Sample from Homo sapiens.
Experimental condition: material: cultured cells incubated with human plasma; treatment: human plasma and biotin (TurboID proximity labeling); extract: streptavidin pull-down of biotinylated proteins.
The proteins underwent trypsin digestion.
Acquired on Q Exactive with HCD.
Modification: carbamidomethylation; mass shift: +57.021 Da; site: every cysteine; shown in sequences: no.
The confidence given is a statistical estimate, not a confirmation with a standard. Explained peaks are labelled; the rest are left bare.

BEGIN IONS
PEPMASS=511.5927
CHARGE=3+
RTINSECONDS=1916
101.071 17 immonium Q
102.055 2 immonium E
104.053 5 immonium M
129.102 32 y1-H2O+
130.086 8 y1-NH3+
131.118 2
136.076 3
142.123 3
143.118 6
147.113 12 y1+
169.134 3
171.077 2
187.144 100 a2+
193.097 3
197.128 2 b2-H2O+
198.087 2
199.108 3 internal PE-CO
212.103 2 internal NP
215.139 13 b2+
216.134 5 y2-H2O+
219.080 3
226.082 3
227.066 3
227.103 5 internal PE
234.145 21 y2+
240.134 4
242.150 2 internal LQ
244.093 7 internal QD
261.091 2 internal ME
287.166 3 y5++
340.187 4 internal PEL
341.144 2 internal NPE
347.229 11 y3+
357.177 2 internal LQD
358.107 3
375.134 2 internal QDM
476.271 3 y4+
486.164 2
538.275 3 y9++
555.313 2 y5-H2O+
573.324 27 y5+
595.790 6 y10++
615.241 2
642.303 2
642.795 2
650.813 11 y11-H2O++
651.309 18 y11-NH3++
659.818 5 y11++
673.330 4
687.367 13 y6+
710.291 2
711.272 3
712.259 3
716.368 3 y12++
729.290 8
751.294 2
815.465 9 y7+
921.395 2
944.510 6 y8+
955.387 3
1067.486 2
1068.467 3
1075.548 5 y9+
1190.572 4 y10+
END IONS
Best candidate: TLQDMEKNPELSK
Confidence in the match: 99%
Formula: C64H109N17O24S
Theoretical neutral mass: 1531.7552 Da
Precursor mass error: +0.7 ppm
Explained intensity: 82%
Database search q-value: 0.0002
Protein's organism: Homo sapiens
Order taken from the database: none